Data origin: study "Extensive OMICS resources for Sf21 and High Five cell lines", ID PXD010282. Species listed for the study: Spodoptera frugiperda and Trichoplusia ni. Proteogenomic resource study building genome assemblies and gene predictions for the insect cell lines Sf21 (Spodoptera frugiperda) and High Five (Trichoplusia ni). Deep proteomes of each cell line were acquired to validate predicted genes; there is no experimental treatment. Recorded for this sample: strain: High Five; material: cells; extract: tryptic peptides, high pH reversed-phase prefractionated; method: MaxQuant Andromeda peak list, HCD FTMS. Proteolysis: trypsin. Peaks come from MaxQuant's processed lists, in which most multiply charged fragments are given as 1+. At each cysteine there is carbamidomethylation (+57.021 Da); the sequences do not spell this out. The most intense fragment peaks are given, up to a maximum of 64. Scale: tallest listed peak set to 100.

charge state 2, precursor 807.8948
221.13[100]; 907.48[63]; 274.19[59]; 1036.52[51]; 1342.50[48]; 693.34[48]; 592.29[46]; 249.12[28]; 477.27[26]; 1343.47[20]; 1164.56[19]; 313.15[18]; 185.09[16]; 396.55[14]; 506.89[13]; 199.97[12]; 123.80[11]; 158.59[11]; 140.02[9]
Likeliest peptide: TFTTQETITN[Deamidated]ATSAK - confident
Mods: deamidation on N10 | Chemical formula: C68H111N17O28 | Calculated mass: 1613.7784 Da | Matched intensity: 62% | Bond coverage: 7 of 14 | Order taken from the database: T1-F2, T7-I8, A11-K15
Marked peaks:
477.27 y5
592.29 y6
693.34 y7
907.48 y9
1036.52 y10
1164.56 y11
249.12 b2
221.13 a2